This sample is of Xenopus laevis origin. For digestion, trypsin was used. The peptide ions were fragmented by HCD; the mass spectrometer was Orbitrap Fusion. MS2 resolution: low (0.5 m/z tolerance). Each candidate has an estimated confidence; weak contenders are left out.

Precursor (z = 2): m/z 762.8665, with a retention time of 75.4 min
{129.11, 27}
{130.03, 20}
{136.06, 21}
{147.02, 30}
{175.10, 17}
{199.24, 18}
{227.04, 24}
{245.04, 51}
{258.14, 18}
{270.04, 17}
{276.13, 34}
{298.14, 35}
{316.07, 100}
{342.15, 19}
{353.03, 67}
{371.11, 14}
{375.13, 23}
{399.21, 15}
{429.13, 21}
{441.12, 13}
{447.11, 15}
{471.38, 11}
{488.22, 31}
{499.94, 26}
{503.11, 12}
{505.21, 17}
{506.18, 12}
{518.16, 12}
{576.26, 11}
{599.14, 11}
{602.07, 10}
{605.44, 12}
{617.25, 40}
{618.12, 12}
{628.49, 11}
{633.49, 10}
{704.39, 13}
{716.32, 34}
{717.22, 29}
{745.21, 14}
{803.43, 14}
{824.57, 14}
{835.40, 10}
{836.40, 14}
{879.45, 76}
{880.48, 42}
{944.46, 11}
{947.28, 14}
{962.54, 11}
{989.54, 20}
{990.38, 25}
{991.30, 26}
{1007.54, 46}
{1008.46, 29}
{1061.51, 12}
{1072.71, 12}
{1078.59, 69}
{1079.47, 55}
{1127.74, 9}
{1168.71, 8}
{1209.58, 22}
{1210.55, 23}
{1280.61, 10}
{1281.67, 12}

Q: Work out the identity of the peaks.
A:
y1 +K 147.02
y2 +E 276.13
y3 +V 375.13
y4 +L 488.22
y5 +E 617.25
y6 +V 716.32
y7 +Y 879.45
y8 +Q 1007.54
y9 +A 1078.59
y10 +M 1209.58
y10++ 605.44
y11 +A 1280.61
b2 +ED 245.04
b3 +A 316.07
b4 +M 447.11
b5 +A 518.16
y1-H2O 129.11
y2-H2O 258.14
y9-NH3 1061.51
b2-H2O 227.04
b3-H2O 298.14
b4-H2O 429.13
immonium Y 136.06
y5 13C 618.12
y7 13C 880.48
y8 13C 1008.46
y9 13C 1079.47

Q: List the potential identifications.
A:
* EDAMAQYVELVEK (confidence 0.99)

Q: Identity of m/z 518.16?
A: m/z 518.16 is due to b5, that is, the first 5 residues (EDAMA), charge 1+.

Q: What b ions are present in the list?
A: b2, b3, b4 and b5.

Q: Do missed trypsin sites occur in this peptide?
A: Count: 0.